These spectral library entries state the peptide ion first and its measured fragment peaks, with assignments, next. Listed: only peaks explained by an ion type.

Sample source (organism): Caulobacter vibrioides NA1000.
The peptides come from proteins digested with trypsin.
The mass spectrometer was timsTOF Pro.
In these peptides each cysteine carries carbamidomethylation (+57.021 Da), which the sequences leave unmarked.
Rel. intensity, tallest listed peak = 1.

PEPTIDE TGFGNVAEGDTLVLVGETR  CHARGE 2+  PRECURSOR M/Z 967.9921
```
376.16 : 0.01 "GFGN internal"
405.21 : 0.01 "y3"
460.19 : 0.05 "b5-NH3"
462.23 : 0.21 "y4"
477.20 : 0.03 "b5"
559.25 : 0.07 "b6-NH3"
561.30 : 0.07 "y5"
576.27 : 0.10 "b6"
629.31 : 0.02 "b7-H2O"
630.29 : 0.04 "b7-NH3"
647.32 : 0.05 "b7"
674.38 : 0.17 "y6"
758.35 : 0.04 "b8-H2O"
759.33 : 0.02 "b8-NH3"
773.45 : 0.04 "y7"
776.37 : 0.05 "b8"
959.50 : 0.01 "precursor-NH3++"
987.58 : 0.01 "y9"
1159.64 : 0.06 "y11"
1288.67 : 0.02 "y12"
1359.71 : 0.05 "y13"
1776.92 : 0.05 "y17"
1934.98 : 1.00 "precursor"
```
ID confidence: 0.99

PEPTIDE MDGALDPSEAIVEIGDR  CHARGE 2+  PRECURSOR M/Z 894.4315
```
242.15 : 0.23 "GAL internal"
304.10 : 0.31 "b3"
347.17 : 0.48 "y3"
357.12 : 0.10 "b4-H2O"
488.22 : 0.10 "b5"
575.25 : 0.11 "a6"
589.29 : 0.19 "y5"
593.32 : 0.23 "y11++"
603.25 : 1.00 "b6"
688.37 : 0.15 "y6"
771.41 : 0.15 "y15++"
801.44 : 0.11 "y7"
885.42 : 0.17 "precursor-H2O++"
916.38 : 0.09 "b9"
987.40 : 0.27 "b10"
1185.62 : 0.33 "y11"
1300.64 : 0.34 "y12"
1301.63 : 0.39 "y12 isotope"
```
ID confidence: 0.99

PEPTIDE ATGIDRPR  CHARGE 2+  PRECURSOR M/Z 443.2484
```
212.10 : 0.01 "b3-H2O"
272.17 : 0.06 "y2"
411.25 : 0.02 "y3-NH3"
428.27 : 0.05 "y3"
434.24 : 0.05 "precursor-H2O++"
458.22 : 0.01 "b5"
526.27 : 0.11 "y4-NH3"
543.30 : 0.04 "y4"
639.35 : 0.03 "y5-NH3"
656.38 : 0.01 "y5"
696.38 : 0.23 "y6-NH3"
711.38 : 0.03 "b7"
713.40 : 0.12 "y6"
797.43 : 0.06 "y7-NH3"
814.45 : 0.12 "y7"
885.49 : 1.00 "precursor"
```
ID confidence: 0.99

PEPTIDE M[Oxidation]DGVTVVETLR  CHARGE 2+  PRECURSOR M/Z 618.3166
```
263.07 : 0.16 "b2"
320.09 : 0.23 "b3"
389.25 : 0.09 "y3"
391.16 : 0.27 "a4"
419.16 : 0.09 "b4"
502.19 : 0.10 "b5-H2O"
518.30 : 0.37 "y4"
520.20 : 0.08 "b5"
609.31 : 0.17 "precursor-H2O++"
716.43 : 0.45 "y6"
799.45 : 0.06 "y7-H2O"
817.48 : 1.00 "y7"
916.55 : 0.08 "y8"
973.56 : 0.14 "y9"
1088.59 : 0.06 "y10"
```
ID confidence: 0.99

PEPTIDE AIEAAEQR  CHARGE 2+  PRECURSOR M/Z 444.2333
```
286.15 : 0.02 "y2-NH3"
303.18 : 0.07 "y2"
314.17 : 0.01 "b3"
400.18 : 0.01 "AAEQ internal"
415.19 : 0.03 "y3-NH3"
432.22 : 0.11 "y3"
503.26 : 0.19 "y4"
574.30 : 0.50 "y5"
685.32 : 0.09 "y6-H2O"
686.32 : 0.02 "y6-NH3"
703.34 : 1.00 "y6"
816.42 : 0.02 "y7"
```
ID confidence: 0.99